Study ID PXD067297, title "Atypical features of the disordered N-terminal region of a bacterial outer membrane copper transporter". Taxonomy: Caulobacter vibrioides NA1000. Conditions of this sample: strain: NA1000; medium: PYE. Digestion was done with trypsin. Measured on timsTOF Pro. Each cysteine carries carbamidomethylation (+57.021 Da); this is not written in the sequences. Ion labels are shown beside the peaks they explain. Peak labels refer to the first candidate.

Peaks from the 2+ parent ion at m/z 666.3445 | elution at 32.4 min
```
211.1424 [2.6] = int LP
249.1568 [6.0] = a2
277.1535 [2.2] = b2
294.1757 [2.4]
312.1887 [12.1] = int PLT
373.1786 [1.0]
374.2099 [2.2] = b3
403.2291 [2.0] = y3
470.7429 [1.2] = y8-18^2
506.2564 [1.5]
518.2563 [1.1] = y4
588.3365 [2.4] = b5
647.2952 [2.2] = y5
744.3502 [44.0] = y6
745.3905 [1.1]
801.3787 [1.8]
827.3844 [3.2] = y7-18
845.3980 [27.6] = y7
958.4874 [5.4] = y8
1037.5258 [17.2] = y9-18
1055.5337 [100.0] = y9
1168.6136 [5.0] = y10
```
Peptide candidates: {"YLPLTPEDRVE": 0.99}
Mods: none; Calculated monoisotopic mass: 1330.6769 Da; Error: -1.8 ppm; Bond coverage: 8 of 10; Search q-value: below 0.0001; From protein: Probable glycine dehydrogenase (decarboxylating) subunit 1 (gcvPA, B8H4V4); Residues the ladder does not order: R9-E11